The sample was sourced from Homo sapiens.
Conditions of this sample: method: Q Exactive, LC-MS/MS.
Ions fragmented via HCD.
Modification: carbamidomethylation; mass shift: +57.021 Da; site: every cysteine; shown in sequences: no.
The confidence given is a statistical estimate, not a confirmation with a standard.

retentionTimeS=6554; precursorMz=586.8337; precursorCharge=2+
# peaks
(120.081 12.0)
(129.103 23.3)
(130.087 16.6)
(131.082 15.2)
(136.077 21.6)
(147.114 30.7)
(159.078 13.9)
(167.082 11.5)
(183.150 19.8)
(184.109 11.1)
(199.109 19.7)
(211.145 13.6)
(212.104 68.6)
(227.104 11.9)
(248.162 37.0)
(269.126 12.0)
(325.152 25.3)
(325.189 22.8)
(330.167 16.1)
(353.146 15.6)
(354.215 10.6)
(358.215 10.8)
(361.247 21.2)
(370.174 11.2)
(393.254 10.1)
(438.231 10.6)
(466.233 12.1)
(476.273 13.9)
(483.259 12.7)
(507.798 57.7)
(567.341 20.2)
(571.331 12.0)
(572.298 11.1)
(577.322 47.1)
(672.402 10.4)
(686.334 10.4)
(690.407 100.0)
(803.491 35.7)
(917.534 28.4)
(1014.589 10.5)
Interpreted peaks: 129.103: y1-H2O, 130.087: y1-NH3, 131.082: a2, 147.114: y1, 159.078: b2, 184.109: PN-CO internal, 212.104: PN internal, 248.162: y2, 269.126: GPN internal, 325.189: PNI internal, 330.167: LTD internal, 353.146: b4-NH3, 361.247: y3, 370.174: b4, 466.233: b5-NH3, 476.273: y4, 483.259: b5, 507.798: y9^2, 577.322: y5, 672.402: y6-H2O, 690.407: y6, 803.491: y7, 917.534: y8, 1014.589: y9
Sequence: TGPNILTDITK [99%]
Mods: none
Precursor error: +6.8 ppm
Share of listed intensity explained: 74%
Bond coverage: 9 of 10
Observed mass: 1171.653 Da